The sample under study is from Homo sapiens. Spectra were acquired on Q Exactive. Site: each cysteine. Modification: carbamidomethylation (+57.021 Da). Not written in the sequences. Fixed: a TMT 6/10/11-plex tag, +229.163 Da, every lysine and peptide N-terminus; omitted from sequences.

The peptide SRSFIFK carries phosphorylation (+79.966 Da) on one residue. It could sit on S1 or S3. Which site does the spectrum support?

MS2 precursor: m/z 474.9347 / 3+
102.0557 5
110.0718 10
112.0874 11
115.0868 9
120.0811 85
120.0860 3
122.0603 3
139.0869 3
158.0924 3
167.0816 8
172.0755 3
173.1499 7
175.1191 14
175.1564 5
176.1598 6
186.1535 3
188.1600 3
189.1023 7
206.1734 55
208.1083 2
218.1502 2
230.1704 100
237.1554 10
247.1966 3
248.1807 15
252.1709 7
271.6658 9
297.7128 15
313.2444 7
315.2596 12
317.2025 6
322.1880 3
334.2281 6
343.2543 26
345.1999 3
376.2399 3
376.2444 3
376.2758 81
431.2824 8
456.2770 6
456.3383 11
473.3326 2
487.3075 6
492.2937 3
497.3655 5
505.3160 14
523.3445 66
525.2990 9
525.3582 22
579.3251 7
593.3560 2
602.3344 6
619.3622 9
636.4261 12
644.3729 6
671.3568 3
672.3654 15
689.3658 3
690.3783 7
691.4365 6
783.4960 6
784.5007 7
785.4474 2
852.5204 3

Supporting ion data: b2^2 at 237.1554 and b1 at 317.2025. Fit: S3, not S1. It is on S3, making the peptide SRS[Phospho]FIFK.

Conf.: 99%
Explained peaks: 376.28 = y1, 523.34 = y2, 636.43 = y3, 783.50 = y4, 317.20 = b1, 237.16 = b2^2, 852.52 = y5-H3PO4, 456.28 = b2-NH3, 271.67 = b3-H3PO4^2, 345.20 = b4-H3PO4^2, 112.09 = imm. R-NH3, 120.08 = imm. F, 230.17 = tag ion